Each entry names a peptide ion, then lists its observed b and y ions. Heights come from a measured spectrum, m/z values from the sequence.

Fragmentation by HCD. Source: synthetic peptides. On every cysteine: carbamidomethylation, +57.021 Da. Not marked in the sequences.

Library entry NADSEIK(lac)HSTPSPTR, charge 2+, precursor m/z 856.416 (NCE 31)
175.119 (40) = y1
186.087 (33) = b2
276.167 (2) = y2
301.114 (12) = b3
373.219 (13) = y3
388.146 (17) = b4
441.725 (2) = y8++
460.251 (13) = y4
517.189 (24) = b5
541.783 (22) = y9++
557.304 (48) = y5
598.325 (14) = y10++
630.273 (16) = b6
658.352 (21) = y6
706.362 (25) = y12++
745.384 (62) = y7
763.876 (27) = y13++
799.394 (8) = y14++
830.389 (12) = b7
882.443 (100) = y8
967.448 (13) = b8
1054.480 (10) = b9
1082.559 (53) = y9
1155.528 (7) = b10
1195.643 (17) = y10
1411.718 (7) = y12
1526.745 (9) = y13

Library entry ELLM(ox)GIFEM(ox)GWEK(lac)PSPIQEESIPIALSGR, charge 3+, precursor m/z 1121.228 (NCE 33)
175.119 (12) = y1
232.140 (6) = y2
243.134 (7) = b2
319.172 (20) = y3
356.218 (4) = b3
357.219 (7) = y7++
432.257 (7) = y4
503.294 (16) = y5
560.275 (4) = b5
673.359 (6) = b6
713.430 (100) = y7
755.417 (7) = y14++
913.547 (19) = y9
949.470 (4) = b8
1042.589 (16) = y10
1171.632 (20) = y11
1299.690 (23) = y12
1339.606 (4) = b11
1412.774 (6) = y13
1509.827 (13) = y14
1693.912 (14) = y16

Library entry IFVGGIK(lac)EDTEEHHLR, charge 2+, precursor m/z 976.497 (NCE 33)
175.119 (37) = y1
261.160 (63) = b2
288.203 (25) = y2
425.262 (32) = y3
474.271 (15) = b5
562.321 (37) = y4
683.323 (29) = y10++
691.363 (25) = y5
768.376 (19) = y12++
796.887 (39) = y13++
846.421 (39) = y14++
919.955 (14) = y15++
921.454 (48) = y7
1036.481 (45) = y8
1165.523 (92) = y9
1365.639 (100) = y10
1478.723 (20) = y11
1535.745 (32) = y12
1592.766 (89) = y13
1691.835 (16) = y14

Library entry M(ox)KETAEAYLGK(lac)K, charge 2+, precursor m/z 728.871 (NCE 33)
147.113 (25) = y1
276.138 (49) = b2
347.229 (25) = y2
404.250 (69) = y3
405.180 (43) = b3
506.228 (7) = b4
517.334 (37) = y4
577.265 (6) = b5
655.354 (14) = y11++
680.398 (27) = y5
706.308 (5) = b6
751.435 (38) = y6
777.345 (8) = b7
880.477 (34) = y7
940.408 (7) = b8
951.515 (46) = y8
1052.562 (100) = y9
1110.514 (3) = b10
1181.605 (92) = y10
1309.700 (9) = y11

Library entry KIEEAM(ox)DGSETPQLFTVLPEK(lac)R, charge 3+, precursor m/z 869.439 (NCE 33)
175.119 (55) = y1
301.169 (8) = y4++
357.711 (4) = y5++
375.235 (24) = y2
571.309 (4) = b5
601.330 (100) = y4
714.414 (65) = y5
716.817 (10) = b13++
718.344 (4) = b6
813.483 (45) = y6
833.371 (6) = b7
890.392 (5) = b8
897.417 (4) = b16++
914.531 (72) = y7
1061.599 (60) = y8
1106.467 (14) = b10
1174.683 (24) = y9
1207.515 (57) = b11
1399.794 (12) = y11
1432.626 (13) = b13
1545.710 (5) = b14

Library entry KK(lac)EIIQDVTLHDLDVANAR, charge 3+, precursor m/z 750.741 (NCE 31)
175.119 (99) = y1
246.156 (22) = y2
329.218 (58) = b2
360.199 (9) = y3
406.747 (4) = b6++
431.236 (35) = y4
458.261 (15) = b3
464.261 (24) = b7++
505.754 (70) = y9++
513.795 (4) = b8++
530.305 (36) = y5
562.296 (20) = y10++
564.319 (28) = b9++
571.345 (13) = b4
612.820 (11) = y11++
645.331 (48) = y6
684.429 (28) = b5
746.904 (10) = b12++
758.416 (53) = y7
783.897 (1) = y14++
803.446 (3) = b13++
812.488 (24) = b6
840.439 (24) = y15++
860.959 (20) = b14++
873.442 (100) = y8
896.981 (21) = y16++
910.494 (8) = b15++
927.515 (46) = b7
946.012 (4) = b16++
961.503 (61) = y17++
1010.501 (63) = y9
1026.583 (17) = b8
1038.552 (3) = b18++
1061.561 (38) = y18++
1123.585 (20) = y10
1127.631 (11) = b9
1224.633 (58) = y11
1240.715 (16) = b10
1323.702 (1) = y12
1438.729 (8) = y13
1566.787 (4) = y14

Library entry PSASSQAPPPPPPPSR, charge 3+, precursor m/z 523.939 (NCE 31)
175.119 (20) = y1
180.106 (3) = y3++
185.092 (6) = b2
228.632 (3) = y4++
256.129 (12) = b3
262.151 (11) = y2
277.158 (15) = y5++
325.685 (36) = y6++
343.161 (8) = b4
359.204 (2) = y3
374.211 (50) = y7++
422.737 (31) = y8++
430.193 (9) = b5
456.257 (26) = y4
471.264 (41) = y9++
506.782 (1) = y10++
553.309 (58) = y5
558.252 (20) = b6
629.289 (84) = b7
650.362 (100) = y6
657.844 (1) = y13++
726.342 (10) = b8
747.415 (93) = y7
823.394 (3) = b9
844.468 (49) = y8
920.447 (1) = b10
941.520 (11) = y9

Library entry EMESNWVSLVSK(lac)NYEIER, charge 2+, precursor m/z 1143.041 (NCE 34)
175.119 (37) = y1
261.090 (14) = b2
304.162 (11) = y2
390.133 (7) = b3
417.246 (9) = y3
477.165 (5) = b4
546.288 (6) = y4
709.352 (7) = y5
777.287 (8) = b6
823.394 (13) = y6
1023.511 (12) = y7
1110.543 (69) = y8
1209.611 (47) = y9
1322.695 (29) = y10
1409.727 (100) = y11
1508.796 (42) = y12
1694.875 (16) = y13

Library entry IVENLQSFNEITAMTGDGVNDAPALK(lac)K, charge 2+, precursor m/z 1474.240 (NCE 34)
213.160 (19) = b2
347.229 (51) = y2
456.245 (33) = b4
460.313 (32) = y3
531.350 (18) = y4
569.329 (19) = b5
628.403 (100) = y5
699.440 (46) = y6
1084.600 (25) = y10